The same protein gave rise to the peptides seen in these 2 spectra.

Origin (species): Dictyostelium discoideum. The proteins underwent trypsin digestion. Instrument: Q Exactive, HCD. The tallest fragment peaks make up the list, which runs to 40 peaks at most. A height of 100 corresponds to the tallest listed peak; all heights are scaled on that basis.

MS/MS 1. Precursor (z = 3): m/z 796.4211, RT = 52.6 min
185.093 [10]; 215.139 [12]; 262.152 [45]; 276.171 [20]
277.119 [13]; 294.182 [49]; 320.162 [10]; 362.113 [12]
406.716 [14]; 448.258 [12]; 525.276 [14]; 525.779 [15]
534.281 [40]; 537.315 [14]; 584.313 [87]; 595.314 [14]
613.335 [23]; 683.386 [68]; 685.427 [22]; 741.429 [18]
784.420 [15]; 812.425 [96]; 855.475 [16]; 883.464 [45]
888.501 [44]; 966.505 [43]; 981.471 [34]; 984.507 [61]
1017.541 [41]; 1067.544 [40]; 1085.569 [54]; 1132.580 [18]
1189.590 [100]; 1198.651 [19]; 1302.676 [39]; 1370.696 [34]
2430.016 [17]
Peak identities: y2 +FK (294.18) | y5 +GYV (613.34) | y6 +K (741.43) | y7 +F (888.50) | y8 +E (1017.54) | y9 +D (1132.58) | y10 +G (1189.59) | y11 +L (1302.68) | b5 (584.31) | b6 +V (683.39) | b7 +E (812.43) | b7 2+ (406.72) | b8 +A (883.46) | b9 +T (984.51) | b10 +T (1085.57) | b11 +L (1198.65) | b13 +GD (1370.70) | y2-H2O (276.17) | b9-H2O (966.51) | b10-H2O (1067.54) | b10-H2O 2+ (534.28) | a8 (855.48) | int(TL) (215.14) | int(EF) (277.12) | int(GYV) (320.16) | int(KGYV) (448.26)
Sequences that fit: {"RIGQEVEATTLGDEFKGYVFK": 0.99}

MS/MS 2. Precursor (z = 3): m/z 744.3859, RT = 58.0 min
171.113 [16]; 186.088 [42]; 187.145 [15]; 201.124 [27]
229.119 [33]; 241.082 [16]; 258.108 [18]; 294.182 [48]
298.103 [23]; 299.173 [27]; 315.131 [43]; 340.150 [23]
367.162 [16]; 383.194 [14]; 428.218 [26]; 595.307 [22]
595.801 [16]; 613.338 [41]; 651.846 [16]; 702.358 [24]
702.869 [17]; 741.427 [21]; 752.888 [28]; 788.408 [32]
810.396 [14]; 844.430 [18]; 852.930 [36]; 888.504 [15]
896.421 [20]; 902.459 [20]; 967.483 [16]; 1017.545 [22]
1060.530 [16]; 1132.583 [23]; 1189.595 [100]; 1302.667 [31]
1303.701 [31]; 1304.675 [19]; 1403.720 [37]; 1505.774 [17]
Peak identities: y2 +FK (294.18) | y5 +GYV (613.34) | y6 +K (741.43) | y7 +F (888.50) | y8 +E (1017.55) | y9 +D (1132.58) | y10 +G (1189.60) | y10 2+ (595.31) | y11 +L (1302.67) | y11 2+ (651.85) | y12 +T (1403.72) | y12 2+ (702.36) | y13 2+ +T (752.89) | y14 2+ +A (788.41) | y15 2+ +E (852.93) | y16 2+ +V (902.46) | b2 +IG (171.11) | b3 +Q (299.17) | b4 +E (428.22) | y15-NH3 2+ (844.43) | b8-H2O (810.40) | int(GQ) (186.09) | int(EV-CO) (201.12) | int(EV) (229.12) | int(QE) (258.11) | int(GQE) (315.13)
Sequences that fit: {"IGQEVEATTLGDEFKGYVFK": 0.99}

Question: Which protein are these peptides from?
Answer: Small ribosomal subunit protein eS6 (rps6, Q54UU3).

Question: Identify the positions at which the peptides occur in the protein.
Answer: RIGQEVEATTLGDEFKGYVFK (31-51), IGQEVEATTLGDEFKGYVFK (32-51).

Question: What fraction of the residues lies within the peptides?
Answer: Coverage: 21 of 236 residues, 9%.